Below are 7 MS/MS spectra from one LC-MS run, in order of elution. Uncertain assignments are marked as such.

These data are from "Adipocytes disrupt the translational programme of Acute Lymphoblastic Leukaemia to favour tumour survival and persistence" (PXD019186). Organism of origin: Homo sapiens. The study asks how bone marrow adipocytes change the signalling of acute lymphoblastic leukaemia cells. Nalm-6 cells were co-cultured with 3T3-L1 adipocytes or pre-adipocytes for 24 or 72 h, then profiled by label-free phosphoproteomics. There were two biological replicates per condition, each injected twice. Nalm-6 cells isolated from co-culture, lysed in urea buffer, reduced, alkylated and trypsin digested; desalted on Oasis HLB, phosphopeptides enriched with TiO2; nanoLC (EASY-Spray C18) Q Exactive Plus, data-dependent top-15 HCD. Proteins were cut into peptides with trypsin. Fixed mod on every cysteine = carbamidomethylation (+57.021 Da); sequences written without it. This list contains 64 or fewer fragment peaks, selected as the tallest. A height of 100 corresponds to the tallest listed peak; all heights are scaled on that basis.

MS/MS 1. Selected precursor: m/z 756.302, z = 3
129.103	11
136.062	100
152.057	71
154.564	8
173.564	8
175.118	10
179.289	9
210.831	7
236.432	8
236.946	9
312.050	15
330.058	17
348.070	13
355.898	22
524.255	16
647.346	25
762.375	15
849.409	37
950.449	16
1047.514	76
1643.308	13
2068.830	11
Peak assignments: 1047.514 is y10, 849.409 is y8, 647.346 is y6, 950.449 is y9, 524.255 is y10++, 762.375 is y7, 175.118 is y1
Candidates, best first:
#1 M(ox)S(ph)PM(ox)GTASGSNSPTSDSASVQR [toss-up]
#2 M(ox)SPM(ox)GTASGSNS(ph)PTSDSASVQR [long shot]
#3 M(ox)SPM(ox)GTAS(ph)GSNSPTSDSASVQR [long shot]
#4 M(ox)SPM(ox)GTASGS(ph)NSPTSDSASVQR [long shot]
Positional isomers that this scan does not fully resolve.
Organism: Homo sapiens

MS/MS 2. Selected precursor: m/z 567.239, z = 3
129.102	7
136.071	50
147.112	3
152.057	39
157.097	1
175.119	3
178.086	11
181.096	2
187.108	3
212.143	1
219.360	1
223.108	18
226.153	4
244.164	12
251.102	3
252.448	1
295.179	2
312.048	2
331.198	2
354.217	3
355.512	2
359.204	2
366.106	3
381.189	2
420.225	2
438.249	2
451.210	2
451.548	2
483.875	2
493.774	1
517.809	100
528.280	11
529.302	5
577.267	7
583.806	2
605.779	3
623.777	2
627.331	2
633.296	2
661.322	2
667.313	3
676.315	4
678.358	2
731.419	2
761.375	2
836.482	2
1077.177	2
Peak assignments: 223.108 is a2, 244.164 is y2, 577.267 is y10-H3PO4++, 129.102 is y1-H2O, 529.302 is y5, 226.153 is y2-H2O, 676.315 is y12-H3PO4++, 147.112 is y1, 251.102 is b2, 331.198 is y3, 761.375 is y7-H3PO4, 483.875 is y12+++, 381.189 is y7-H3PO4++, 493.774 is y9-H3PO4++, 157.097 is y3-H2O++
Candidates, best first:
#1 YSPTS(ph)PKYS(ph)PTSPK [very likely]
Bonds covered: 5 of 13 | Organism: Homo sapiens

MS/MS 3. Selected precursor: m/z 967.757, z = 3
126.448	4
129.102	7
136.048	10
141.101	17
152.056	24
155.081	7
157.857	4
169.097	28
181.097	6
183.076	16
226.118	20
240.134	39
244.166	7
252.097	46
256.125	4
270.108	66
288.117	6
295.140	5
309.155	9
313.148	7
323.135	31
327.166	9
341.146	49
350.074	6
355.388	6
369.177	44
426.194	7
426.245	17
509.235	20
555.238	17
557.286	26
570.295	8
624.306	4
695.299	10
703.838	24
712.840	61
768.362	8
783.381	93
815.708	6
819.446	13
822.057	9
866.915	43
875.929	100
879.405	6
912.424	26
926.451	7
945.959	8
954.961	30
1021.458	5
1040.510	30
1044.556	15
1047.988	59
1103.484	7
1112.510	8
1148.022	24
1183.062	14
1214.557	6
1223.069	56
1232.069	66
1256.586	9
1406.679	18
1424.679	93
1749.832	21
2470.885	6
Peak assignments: 875.929 is y16++, 1424.679 is y13, 783.381 is y7, 270.108 is b3-H3PO4, 1232.069 is y24++, 712.840 is y13++, 1047.988 is y20++, 1223.069 is y24-H2O++, 341.146 is b4-H3PO4, 369.177 is internal PAAE, 866.915 is y16-H2O++, 240.134 is internal APA, 954.961 is y18++, 1040.510 is y9, 169.097 is internal AP, 912.424 is y8, 557.286 is y5, 1148.022 is y22++, 703.838 is y13-H2O++, 226.118 is internal QP, 509.235 is b6-H3PO4, 1406.679 is y13-H2O, 555.238 is internal PAAEGE, 141.101 is internal AP-CO, 426.245 is y4, 183.076 is b2-H3PO4, 327.166 is internal PTQ, 309.155 is internal PTQ-H2O, 1256.586 is y11, 945.959 is y18-H2O++, 1112.510 is y21++, 768.362 is y14-NH3++, 426.194 is internal PAAEG, 155.081 is internal PG, 926.451 is y17++, 350.074 is b3-H2O, 288.117 is internal EGT
Candidates, best first:
#1 (ac)-S(ph)ASAPAAEGEGTPTQPASEKEPEMPGPR [likely]
#2 (ac)-SAS(ph)APAAEGEGTPTQPASEKEPEMPGPR [long shot]
Positional isomers that this scan does not fully resolve.
Organism: Homo sapiens

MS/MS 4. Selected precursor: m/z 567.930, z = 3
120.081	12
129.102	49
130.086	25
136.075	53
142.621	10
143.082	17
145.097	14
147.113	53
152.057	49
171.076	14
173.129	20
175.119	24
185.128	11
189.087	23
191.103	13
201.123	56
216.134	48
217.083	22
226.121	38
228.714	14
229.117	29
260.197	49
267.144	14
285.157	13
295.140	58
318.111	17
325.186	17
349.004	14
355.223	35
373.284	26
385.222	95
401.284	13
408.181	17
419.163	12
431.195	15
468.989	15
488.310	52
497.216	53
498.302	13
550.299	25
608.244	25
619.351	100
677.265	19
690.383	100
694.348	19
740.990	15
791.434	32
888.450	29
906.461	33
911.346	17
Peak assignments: 619.351 is y5, 690.383 is y6, 201.123 is internal DL-CO, 147.113 is y1, 488.310 is y4, 260.197 is y2, 129.102 is y1-H2O, 216.134 is b2, 226.121 is internal PQ, 906.461 is y8, 791.434 is y7, 888.450 is y8-H2O, 229.117 is internal DL, 373.284 is y3, 608.244 is b5, 130.086 is y1-NH3, 189.087 is internal ST, 217.083 is internal TD, 677.265 is b6-H2O, 318.111 is internal AMD, 911.346 is b8, 143.082 is b3-H3PO4++, 431.195 is internal AMDL, 171.076 is internal ST-H2O, 285.157 is b3-H3PO4, 419.163 is internal DTAM
Candidates, best first:
#1 KSS(ph)PQSTDTAMDLLK [very likely]
#2 KS(ph)SPQSTDTAMDLLK [long shot]
Positional isomers that this scan does not fully resolve.
Bonds covered: 10 of 14 | Organism: Homo sapiens

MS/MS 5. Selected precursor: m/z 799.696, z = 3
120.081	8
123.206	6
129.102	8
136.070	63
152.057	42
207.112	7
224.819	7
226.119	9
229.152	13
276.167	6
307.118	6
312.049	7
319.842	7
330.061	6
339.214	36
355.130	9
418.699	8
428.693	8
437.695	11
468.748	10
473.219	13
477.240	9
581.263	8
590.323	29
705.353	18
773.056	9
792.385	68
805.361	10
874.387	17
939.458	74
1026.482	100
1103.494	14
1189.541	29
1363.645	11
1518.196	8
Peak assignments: 1026.482 is y9, 939.458 is y8, 792.385 is y7, 339.214 is b3-H3PO4, 590.323 is y5, 1189.541 is y10, 705.353 is y6, 874.387 is b8-H2O, 1103.494 is b11-H2O, 473.219 is b9-H2O++, 437.695 is b8-H2O++, 468.748 is b10-H3PO4++, 805.361 is b7, 477.240 is y4, 120.081 is immonium F, 276.167 is y2
Candidates, best first:
#1 RLS(ph)PPSSSAASSYSFSDLNSTR [very likely]
Bonds covered: 9 of 21 | Organism: Homo sapiens

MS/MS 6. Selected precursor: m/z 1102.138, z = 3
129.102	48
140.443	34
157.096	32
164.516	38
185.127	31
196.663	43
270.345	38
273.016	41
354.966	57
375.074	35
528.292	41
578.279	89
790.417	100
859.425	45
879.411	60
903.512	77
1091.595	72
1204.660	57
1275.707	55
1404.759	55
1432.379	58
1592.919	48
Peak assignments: 790.417 is b7, 578.279 is y5, 903.512 is b8, 1091.595 is b10, 879.411 is y8, 1204.660 is b11, 1275.707 is b12, 1404.759 is b13, 129.102 is y1-H2O, 859.425 is b16-H3PO4++, 185.127 is internal IA
Candidates, best first:
#1 RLFSGTQISTIAES(ph)EDSQES(ph)VDSVTDSQK [toss-up]
#2 RLFSGTQISTIAES(ph)EDS(ph)QESVDSVTDSQK [long shot]
#3 RLFSGTQISTIAESEDS(ph)QES(ph)VDSVTDSQK [long shot]
Positional isomers that this scan does not fully resolve.

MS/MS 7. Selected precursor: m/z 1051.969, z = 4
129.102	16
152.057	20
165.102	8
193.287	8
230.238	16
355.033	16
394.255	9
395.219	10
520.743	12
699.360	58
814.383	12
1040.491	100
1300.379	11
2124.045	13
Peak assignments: 1040.491 is y9, 699.360 is y6, 814.383 is y7, 520.743 is y9++, 165.102 is y3++
Candidates, best first:
#1 GWGQQDGPGPPSPGQSPSPCRTSPS(ph)PDSLGLPEDPCLGPR [long shot]
#2 GWGQQDGPGPPSPGQSPSPCRTS(ph)PSPDSLGLPEDPCLGPR [long shot]
#3 GWGQQDGPGPPSPGQS(ph)PSPCRTSPSPDSLGLPEDPCLGPR [long shot]
#4 GWGQQDGPGPPSPGQSPS(ph)PCRTSPSPDSLGLPEDPCLGPR [long shot]
Positional isomers that this scan does not fully resolve.